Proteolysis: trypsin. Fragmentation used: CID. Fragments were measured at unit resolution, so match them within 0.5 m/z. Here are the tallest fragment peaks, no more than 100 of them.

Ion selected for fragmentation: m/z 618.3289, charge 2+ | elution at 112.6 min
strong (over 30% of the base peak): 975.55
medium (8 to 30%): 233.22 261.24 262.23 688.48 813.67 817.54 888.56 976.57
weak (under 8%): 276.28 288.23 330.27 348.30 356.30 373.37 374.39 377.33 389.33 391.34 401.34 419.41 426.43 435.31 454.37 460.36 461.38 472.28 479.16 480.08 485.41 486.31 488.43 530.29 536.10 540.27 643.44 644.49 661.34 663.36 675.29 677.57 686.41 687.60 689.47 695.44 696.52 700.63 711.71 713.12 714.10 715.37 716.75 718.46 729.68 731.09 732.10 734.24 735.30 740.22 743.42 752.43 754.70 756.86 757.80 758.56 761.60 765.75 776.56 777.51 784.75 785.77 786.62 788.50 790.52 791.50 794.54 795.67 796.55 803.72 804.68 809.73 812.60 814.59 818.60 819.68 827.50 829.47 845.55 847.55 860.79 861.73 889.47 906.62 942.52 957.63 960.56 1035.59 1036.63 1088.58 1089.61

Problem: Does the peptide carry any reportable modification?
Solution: No, nothing to report.

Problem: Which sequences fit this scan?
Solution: FISAELDALEK - high

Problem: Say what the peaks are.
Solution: y9 (975.55), y9 isotope (976.57), y7 (817.54), a2 (233.22), y6 (688.48), y8 (888.56), b2 (261.24), y4 (460.36), y7 isotope (818.60), b3 (348.30), b4-H2O (401.34), b5-H2O (530.29), b6 (661.34), b7 (776.56), y6 isotope (689.47), y9 2+ (488.43), b10 (1089.61), y9-H2O (957.63), b3-H2O (330.27), y3 (389.33), b6-H2O (643.44), y8 isotope (889.47), y4 isotope (461.38)